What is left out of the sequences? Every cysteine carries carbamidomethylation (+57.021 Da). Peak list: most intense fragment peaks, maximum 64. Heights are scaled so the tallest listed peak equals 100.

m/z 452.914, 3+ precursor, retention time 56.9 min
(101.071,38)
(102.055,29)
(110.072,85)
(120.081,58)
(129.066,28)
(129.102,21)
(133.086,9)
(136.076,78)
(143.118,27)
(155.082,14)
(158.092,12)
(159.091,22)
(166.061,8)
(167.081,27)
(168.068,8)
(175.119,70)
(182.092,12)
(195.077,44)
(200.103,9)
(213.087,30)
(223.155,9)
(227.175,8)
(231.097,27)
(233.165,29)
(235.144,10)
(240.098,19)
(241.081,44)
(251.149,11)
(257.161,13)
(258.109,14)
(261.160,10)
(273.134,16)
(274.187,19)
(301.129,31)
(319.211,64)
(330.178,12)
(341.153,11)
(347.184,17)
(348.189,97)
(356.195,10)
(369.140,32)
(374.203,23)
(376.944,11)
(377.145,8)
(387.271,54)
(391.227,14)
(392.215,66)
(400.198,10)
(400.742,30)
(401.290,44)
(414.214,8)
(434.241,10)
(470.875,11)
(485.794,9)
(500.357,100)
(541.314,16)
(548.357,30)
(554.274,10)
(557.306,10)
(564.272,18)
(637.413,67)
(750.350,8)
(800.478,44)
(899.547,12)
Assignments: imm Q at 101.071, a1 at 102.055, imm H at 110.072, imm Y at 136.076, y1-NH3 at 158.092, y1 at 175.119, internal-QA at 200.103, internal-HL-CO at 223.155, internal-LL at 227.175, a2 at 231.097, internal-EQ-H2O at 240.098, b2-H2O at 241.081, internal-HL at 251.149, y2-NH3 at 257.161, internal-EQ at 258.109, internal-YH-CO at 273.134, y2 at 274.187, internal-YH at 301.129, y5(2+) at 319.211, b3-H2O at 369.140, y3 at 387.271, internal-VYH at 400.198, y6(2+) at 400.742, internal-YHL at 414.214, y8(2+) at 485.794, y4 at 500.357, y9-NH3(2+) at 541.314, y5 at 637.413, y6 at 800.478, y7 at 899.547
Peptide matches:
- EEQAVYHLLVR (confidence 98%)
Calculated monoisotopic mass: 1355.7197 Da | Share of listed intensity explained: 56% | Protein match: Protocadherin Fat 1 (FAT1, Q14517) | Neutral mass: 1355.720 Da | Stretches of unproven order: E1-Q3

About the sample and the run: The sample is from Homo sapiens. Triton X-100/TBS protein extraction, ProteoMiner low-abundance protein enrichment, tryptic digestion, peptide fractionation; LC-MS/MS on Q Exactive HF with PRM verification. The peptides come from proteins digested with trypsin. Fragmentation technique: HCD.